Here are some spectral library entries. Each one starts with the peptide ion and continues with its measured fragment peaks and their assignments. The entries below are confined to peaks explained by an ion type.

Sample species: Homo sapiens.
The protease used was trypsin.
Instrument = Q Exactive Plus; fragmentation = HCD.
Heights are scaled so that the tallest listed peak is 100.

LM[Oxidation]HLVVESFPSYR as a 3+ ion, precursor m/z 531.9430
102.055,9% = imm(E)
110.071,16% = imm(H)
120.081,100% = imm(F)
136.076,41% = imm(Y)
158.092,5% = y1-NH3
175.119,24% = y1
185.091,4% = internal PS
201.123,13% = internal VE-CO
229.117,6% = internal VE
251.149,7% = internal HL
261.637,26% = y4++
321.155,4% = y2-NH3
334.187,6% = b3-CH4SO
338.181,6% = y2
350.219,5% = internal HLV
398.184,12% = b3
425.213,20% = y3
483.274,6% = a4
504.257,5% = y4-H2O
505.239,12% = y4-NH3
511.269,16% = b4
522.266,96% = y4
546.336,5% = b5-CH4SO
582.343,4% = a5
610.338,21% = b5
669.335,9% = y5
709.410,9% = b6
756.367,19% = y6
885.406,8% = y7
907.465,4% = b8-H2O
How sure: firm

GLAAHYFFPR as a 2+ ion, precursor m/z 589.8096
110.071,90% = imm(H)
120.081,75% = imm(F)
136.076,40% = imm(Y)
143.118,62% = a2
171.113,52% = b2
175.119,46% = y1
209.103,18% = internal AH
242.150,49% = b3
255.145,25% = y2-NH3
272.172,23% = y2
273.133,9% = internal HY-CO
280.140,14% = internal AAH
301.129,15% = internal HY
419.239,14% = y3
422.252,13% = a5
433.719,39% = y6++
450.247,9% = b5
504.758,10% = y8++
566.309,53% = y4
729.371,100% = y5
866.429,49% = y6
937.467,25% = y7
1008.501,23% = y8
How sure: firm

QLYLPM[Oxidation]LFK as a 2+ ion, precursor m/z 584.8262
101.071,7% = a1
120.081,31% = imm(F)
129.102,19% = y1-H2O
130.086,11% = y1-NH3
136.076,100% = imm(Y)
147.113,19% = y1
214.155,41% = a2
224.139,25% = b2-H2O
225.123,6% = b2-NH3
242.150,11% = b2
245.095,20% = internal PM[Oxidation]
276.171,3% = y2-H2O
277.154,5% = y2-NH3
294.181,27% = y2
326.180,6% = y5++
358.179,21% = internal LPM[Oxidation]
387.202,14% = b3-H2O
388.185,11% = b3-NH3
405.211,8% = b3
407.265,13% = y3
490.304,4% = y4-CH4SO
500.286,15% = b4-H2O
505.247,10% = internal PM[Oxidation]LF
554.296,5% = y4
575.821,6% = p-H2O++
587.354,66% = y5-CH4SO
651.352,73% = y5
700.439,13% = y6-CH4SO
744.373,8% = b6-H2O
764.437,11% = y6
857.459,4% = b7-H2O
863.502,22% = y7-CH4SO
927.501,14% = y7
How sure: firm

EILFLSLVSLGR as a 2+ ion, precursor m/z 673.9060
102.055,6% = a1
120.081,81% = imm(F)
158.092,6% = y1-NH3
173.127,6% = internal LS-CO
175.119,25% = y1
201.123,11% = internal LS
215.139,88% = a2
225.123,7% = b2-H2O
232.139,6% = y2
233.164,27% = internal LF-CO
243.134,62% = b2
261.159,21% = internal LF
338.208,19% = b3-H2O
345.224,6% = y3
356.218,18% = b3
432.256,26% = y4
531.325,30% = y5
644.407,19% = y6
731.440,100% = y7
844.523,74% = y8
991.590,55% = y9
1104.674,40% = y10
How sure: firm